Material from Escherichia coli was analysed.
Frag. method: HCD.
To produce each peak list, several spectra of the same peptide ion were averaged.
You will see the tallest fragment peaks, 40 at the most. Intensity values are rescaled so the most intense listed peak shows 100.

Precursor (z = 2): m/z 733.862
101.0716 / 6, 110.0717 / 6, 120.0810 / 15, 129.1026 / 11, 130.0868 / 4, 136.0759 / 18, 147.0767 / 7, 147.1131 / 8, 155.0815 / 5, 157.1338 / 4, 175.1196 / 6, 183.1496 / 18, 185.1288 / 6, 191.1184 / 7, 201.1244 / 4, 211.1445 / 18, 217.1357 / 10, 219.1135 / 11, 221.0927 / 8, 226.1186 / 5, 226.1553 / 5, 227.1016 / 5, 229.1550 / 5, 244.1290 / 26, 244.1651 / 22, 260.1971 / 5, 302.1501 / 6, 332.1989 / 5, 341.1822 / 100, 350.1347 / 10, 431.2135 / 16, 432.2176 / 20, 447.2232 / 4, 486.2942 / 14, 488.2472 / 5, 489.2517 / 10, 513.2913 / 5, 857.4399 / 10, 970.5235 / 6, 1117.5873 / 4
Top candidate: YGEFLNEQPELK
Conf.: 99%
Could also be: none found
Molecular formula: C67H99N15O22 | Calculated monoisotopic mass: 1465.7089 Da | Intensity explained: 27% | Bond coverage: 7 of 11 | Source protein: Regulatory protein ViaA (viaA, P0ADN0) | Position in protein: 202-213 | Taxon: Escherichia coli
Peak assignments: immonium Y at 136.08; immonium F at 120.08; y4 at 486.29; y1-H2O at 129.10; y7 at 857.44; b3 at 350.13; b2 at 221.09; y1 at 147.11; y8 at 970.52; immonium Q at 101.07; y2 at 260.20; y1-NH3 at 130.09; y9 at 1117.59; internal GEFL at 447.22